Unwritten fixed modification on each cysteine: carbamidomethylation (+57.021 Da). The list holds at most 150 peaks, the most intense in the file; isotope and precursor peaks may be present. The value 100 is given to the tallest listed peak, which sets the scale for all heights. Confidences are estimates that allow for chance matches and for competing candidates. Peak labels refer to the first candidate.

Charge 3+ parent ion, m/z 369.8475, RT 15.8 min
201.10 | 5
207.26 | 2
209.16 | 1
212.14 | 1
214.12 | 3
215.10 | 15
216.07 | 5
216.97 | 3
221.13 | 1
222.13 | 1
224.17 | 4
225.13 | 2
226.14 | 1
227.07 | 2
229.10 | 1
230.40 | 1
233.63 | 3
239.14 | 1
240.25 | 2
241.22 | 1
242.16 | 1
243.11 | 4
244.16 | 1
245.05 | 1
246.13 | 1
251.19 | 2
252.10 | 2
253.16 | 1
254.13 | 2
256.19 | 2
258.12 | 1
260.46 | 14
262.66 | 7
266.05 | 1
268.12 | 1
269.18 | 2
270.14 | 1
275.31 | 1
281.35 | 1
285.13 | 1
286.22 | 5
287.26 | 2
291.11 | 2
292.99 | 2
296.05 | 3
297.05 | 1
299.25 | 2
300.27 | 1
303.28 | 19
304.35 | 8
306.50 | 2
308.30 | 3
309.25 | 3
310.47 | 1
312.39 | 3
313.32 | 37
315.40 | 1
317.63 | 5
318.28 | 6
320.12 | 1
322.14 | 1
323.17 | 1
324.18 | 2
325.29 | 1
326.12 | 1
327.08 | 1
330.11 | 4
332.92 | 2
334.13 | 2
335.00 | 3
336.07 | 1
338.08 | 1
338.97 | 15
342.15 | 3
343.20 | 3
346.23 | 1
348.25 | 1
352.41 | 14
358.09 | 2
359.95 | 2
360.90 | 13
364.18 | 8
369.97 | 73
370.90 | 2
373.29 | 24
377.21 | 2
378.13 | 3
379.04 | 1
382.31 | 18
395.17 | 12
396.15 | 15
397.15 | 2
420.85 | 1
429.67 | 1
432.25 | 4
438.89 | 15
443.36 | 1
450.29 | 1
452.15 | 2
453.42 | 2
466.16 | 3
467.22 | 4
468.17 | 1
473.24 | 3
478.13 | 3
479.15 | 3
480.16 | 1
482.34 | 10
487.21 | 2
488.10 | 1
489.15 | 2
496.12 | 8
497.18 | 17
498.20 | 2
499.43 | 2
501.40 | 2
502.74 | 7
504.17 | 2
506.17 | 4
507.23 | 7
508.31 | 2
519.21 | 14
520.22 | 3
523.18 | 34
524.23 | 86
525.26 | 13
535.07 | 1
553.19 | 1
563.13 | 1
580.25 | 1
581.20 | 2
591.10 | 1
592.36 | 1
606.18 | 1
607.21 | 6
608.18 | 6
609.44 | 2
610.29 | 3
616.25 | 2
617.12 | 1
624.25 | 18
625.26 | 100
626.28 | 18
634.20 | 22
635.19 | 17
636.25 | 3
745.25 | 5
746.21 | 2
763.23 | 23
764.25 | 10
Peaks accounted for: 303.28 -> y2 +KR; 432.25 -> y3 +E; 519.21 -> y4 +S; 634.20 -> y5 +D; 763.23 -> y6 +E; 382.31 -> y6++; 438.89 -> y7++ +L; 482.34 -> y8++ +S; 338.97 -> b7++; 373.29 -> y6-H2O++; 520.22 -> y4 isotope; 764.25 -> y6 isotope
What it could be: {"GSSLEDSEKR": "99%"}
Mass error: +0.3 ppm
Cleavages seen: 7 of 9
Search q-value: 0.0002
Protein: Phosphoglucomutase (pgcA, P18159)
Protein positions: 551-560
Protein's organism: Bacillus subtilis
Order taken from the database: G1-S2, K9-R10

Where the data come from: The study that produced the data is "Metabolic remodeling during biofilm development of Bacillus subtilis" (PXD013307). Species of origin: Bacillus subtilis subsp. subtilis NCIB 3610 = ATCC 6051 = DSM 10. Experimental condition: strain: NCIB 3610; material: pellicle biofilm cells; time: 28 h. The protein sample was treated with trypsin for digestion. Which fragmentation method? HCD. Fragment tolerance: 0.5 m/z.